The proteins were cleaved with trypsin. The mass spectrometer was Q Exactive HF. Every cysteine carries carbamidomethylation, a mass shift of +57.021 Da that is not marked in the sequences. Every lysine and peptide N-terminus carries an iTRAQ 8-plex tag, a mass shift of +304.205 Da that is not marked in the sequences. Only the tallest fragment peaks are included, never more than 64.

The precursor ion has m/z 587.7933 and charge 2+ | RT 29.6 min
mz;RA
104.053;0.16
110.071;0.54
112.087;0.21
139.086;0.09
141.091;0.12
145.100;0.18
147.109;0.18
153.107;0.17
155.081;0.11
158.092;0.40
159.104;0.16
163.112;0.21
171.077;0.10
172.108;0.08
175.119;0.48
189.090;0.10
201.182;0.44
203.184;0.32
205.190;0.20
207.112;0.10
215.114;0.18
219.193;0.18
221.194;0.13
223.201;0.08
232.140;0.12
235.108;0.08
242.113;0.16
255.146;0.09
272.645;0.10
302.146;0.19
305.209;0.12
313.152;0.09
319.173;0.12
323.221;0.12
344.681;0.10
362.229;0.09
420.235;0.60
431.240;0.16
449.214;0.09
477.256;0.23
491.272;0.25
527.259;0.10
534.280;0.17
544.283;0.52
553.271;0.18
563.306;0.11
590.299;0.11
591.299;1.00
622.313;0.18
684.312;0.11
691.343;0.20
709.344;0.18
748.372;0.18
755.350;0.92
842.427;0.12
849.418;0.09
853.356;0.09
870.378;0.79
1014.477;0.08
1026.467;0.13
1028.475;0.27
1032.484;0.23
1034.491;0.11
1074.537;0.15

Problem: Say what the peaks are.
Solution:
  104.053 imm(M)
  112.087 imm(R-NH3)
  158.092 y1-NH3
  175.119 y1
  215.114 y2-NH3
  232.140 y2
  302.146 y3-NH3
  319.173 y3
  420.235 b1
  449.214 y4-NH3
  491.272 b2
  553.271 y5
  622.313 b3
  684.312 y6
  691.343 b4-H2O
  709.344 b4
  755.350 y7

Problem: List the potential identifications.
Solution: DAMSFSGR
Est. probability: 99%
Alternatives: nothing close